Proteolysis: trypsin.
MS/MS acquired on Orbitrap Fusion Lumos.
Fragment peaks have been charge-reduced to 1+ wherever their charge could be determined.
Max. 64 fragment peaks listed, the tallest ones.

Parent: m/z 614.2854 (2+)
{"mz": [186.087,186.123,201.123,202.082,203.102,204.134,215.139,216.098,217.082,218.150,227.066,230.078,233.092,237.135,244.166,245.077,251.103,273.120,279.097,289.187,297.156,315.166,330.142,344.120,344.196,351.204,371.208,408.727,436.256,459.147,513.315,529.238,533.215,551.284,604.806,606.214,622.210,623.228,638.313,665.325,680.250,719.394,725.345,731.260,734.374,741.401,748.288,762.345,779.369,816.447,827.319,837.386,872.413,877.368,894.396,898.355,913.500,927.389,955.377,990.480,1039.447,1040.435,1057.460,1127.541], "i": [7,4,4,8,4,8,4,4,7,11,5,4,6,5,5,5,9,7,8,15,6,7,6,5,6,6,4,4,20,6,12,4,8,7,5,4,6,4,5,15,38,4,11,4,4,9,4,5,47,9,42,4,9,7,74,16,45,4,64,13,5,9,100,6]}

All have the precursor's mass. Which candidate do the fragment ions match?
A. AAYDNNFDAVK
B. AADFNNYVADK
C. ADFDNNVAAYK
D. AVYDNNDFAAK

Select D (AVYDNNDFAAK). A count of matched b and y ions gives 0 for A, 0 for B, 0 for C and 9 for D.

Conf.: 0.99
Peak assignments: y2 at 218.150; y3 at 289.187; y4 at 436.256; y5 at 551.284; y6 at 665.325; y7 at 779.369; y8 at 894.396; y9 at 1057.460; y9^2+ at 529.238; y2-17 at 201.123; y7-17 at 762.345; y8-17 at 877.368; y9-18 at 1039.447; y9-17 at 1040.435; internal DN-28 at 202.082; internal DN at 230.078; internal YD-28 at 251.103; internal YD at 279.097; internal DNN at 344.120; internal DNND at 459.147